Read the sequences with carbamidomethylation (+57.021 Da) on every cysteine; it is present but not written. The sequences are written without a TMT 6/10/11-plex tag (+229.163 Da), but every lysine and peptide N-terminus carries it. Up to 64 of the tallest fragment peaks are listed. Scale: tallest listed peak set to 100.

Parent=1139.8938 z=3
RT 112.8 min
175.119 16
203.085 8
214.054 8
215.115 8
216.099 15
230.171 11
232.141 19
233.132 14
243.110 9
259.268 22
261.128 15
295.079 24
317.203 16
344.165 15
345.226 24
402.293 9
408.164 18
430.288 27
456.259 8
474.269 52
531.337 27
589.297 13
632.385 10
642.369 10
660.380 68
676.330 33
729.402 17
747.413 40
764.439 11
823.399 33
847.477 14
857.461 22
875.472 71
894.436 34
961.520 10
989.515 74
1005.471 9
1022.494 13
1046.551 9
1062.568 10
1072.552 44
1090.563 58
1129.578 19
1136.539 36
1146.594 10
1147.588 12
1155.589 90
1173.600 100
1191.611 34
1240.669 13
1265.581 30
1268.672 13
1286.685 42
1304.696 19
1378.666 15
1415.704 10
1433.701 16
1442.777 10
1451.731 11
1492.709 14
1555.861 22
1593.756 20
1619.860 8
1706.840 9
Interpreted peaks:
* 175.12 = y1+ +R
* 232.14 = y2+ +G
* 345.23 = y3+ +L
* 474.27 = y4+ +E
* 589.30 = y5+ +D
* 676.33 = y6+ +S
* 823.40 = y7+ +F
* 894.44 = y8+ +A
* 1022.49 = y9+ +Q
* 1136.54 = y10+ +N
* 1265.58 = y11+ +E
* 1378.67 = y12+ +L
* 1492.71 = y13+ +N
* 1593.76 = y14+ +T
* 1706.84 = y15+ +I
* 317.20 = b1+ +S
* 430.29 = b2+ +I
* 531.34 = b3+ +T
* 660.38 = b4+ +E
* 747.41 = b5+ +S
* 875.47 = b6+ +Q
* 989.52 = b7+ +N
* 1090.56 = b8+ +T
* 1191.61 = b9+ +T
* 1304.70 = b10+ +L
* 1451.73 = b11+ +M(+15.99)
* 215.12 = y2-NH3+
* 456.26 = y4-H2O+
* 1005.47 = y9-NH3+
* 642.37 = b4-H2O+
* 729.40 = b5-H2O+
* 857.46 = b6-H2O+
* 1072.55 = b8-H2O+
* 1173.60 = b9-H2O+
* 1286.69 = b10-H2O+
* 402.29 = a2+
* 632.39 = a4+
* 847.48 = a6+
* 961.52 = a7+
* 1062.57 = a8+
* 216.10 = internal SQ
* 233.13 = internal LM(+15.99)-CO
* 243.11 = internal QN
* 261.13 = internal LM(+15.99)
* 295.08 = internal M(+15.99)M(+15.99)
* 408.16 = internal LM(+15.99)M(+15.99)
* 230.17 = tag ion
Call: SITESQNTTLM(+15.99)M(+15.99)IITNLENQAFSDELGR
Probability correct: 0.99
Competing matches: nothing close
PTMs: oxidation on M11 and oxidation on M12
Molecular formula: C140[13C]4H238N37[15N]O53S2
Matched intensity: 81%
Bonds covered: 26 of 27
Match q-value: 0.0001
Residues the ladder does not order: M12-I13

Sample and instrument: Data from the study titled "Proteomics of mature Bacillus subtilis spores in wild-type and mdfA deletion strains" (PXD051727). Sample species: Bacillus subtilis PY79. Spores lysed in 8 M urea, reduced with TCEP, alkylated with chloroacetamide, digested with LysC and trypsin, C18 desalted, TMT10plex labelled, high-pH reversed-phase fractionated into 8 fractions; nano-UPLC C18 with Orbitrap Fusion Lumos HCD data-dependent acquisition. Recorded for this sample: strain: PY79; material: mature spores; extract: high pH reversed-phase peptide fraction; fraction: 4. Digestion protease: trypsin.